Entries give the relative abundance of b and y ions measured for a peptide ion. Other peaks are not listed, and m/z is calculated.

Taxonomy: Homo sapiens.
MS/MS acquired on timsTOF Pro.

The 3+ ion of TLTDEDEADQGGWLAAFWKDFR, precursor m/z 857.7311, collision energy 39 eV
215.14	50	b2
316.19	58	b3
322.19	81	y2
437.21	30	y3
485.25	56	y7 2+
560.26	18	b5
565.31	85	y4
670.35	44	y10 2+
675.28	68	b6
727.37	51	y12 2+
751.39	61	y5
791.40	51	y13 2+
848.92	73	y14 2+
884.43	37	y15 2+
898.46	45	y6
948.96	74	y16 2+
969.49	5	y7
1006.47	52	y17 2+
1040.53	40	y8
1070.99	56	y18 2+
1125.50	46	b20 2+
1128.50	100	y19 2+
1179.03	55	y20 2+
1235.57	48	y21 2+
1581.80	68	y13
1602.69	5	b15

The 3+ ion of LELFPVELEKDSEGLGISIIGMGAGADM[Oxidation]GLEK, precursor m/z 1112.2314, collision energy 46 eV
243.13	100	b2
356.22	66	b3
389.24	55	y3
446.26	80	y4
503.29	66	b4
593.30	39	y5
708.32	69	y6
779.36	29	y7
789.90	61	y16 2+
836.38	66	y8
850.44	34	b15 2+
878.95	63	b16 2+
907.42	26	y9
935.50	60	b17 2+
941.53	47	b8
964.44	83	y10
979.01	55	b18 2+
1069.01	42	y22 2+
1070.58	40	b9
1092.10	54	b20 2+
1095.48	37	y11
1120.61	25	b21 2+
1152.50	75	y12
1186.13	59	b22 2+
1197.58	17	y24 2+
1265.59	63	y13
1278.67	20	b25 2+
1378.67	28	y14
1416.70	55	y28 2+
1465.70	47	y15
1546.78	100	y30 2+

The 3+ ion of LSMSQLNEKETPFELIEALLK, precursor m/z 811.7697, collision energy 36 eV
332.16	45	b3
373.28	29	y3
400.27	46	y7 2+
419.20	32	b4
444.32	17	y4
464.79	42	y8 2+
547.25	24	b5
573.36	62	y5
580.78	37	b10 2+
586.85	100	y10 2+
631.31	50	b11 2+
637.37	31	y11 2+
660.34	29	b6
679.83	47	b12 2+
686.44	64	y6
753.37	16	b13 2+
765.94	35	y13 2+
774.38	29	b7
799.53	36	y7
817.89	30	b14 2+
830.46	40	y14 2+
874.43	27	b15 2+
887.49	49	y15 2+
903.42	12	b8
928.57	27	y8
930.97	16	b16 2+
944.03	48	y16 2+
995.50	27	b17 2+
1008.06	34	y17 2+
1031.01	26	b18 2+
1031.52	27	b9
1051.57	24	y18 2+
1075.64	18	y9
1117.09	56	y19 2+
1160.56	15	b10
1160.61	32	y20 2+
1172.69	50	y10
1261.61	12	b11
1273.74	10	y11
1505.73	13	b13

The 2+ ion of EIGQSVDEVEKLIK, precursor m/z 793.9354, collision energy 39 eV
260.20	19	y2
428.21	27	b4
614.31	71	b6
630.42	57	y5
858.38	74	b8
858.53	50	y7
973.56	100	y8
1072.62	55	y9
1159.66	63	y10
1287.72	50	y11
1344.74	65	y12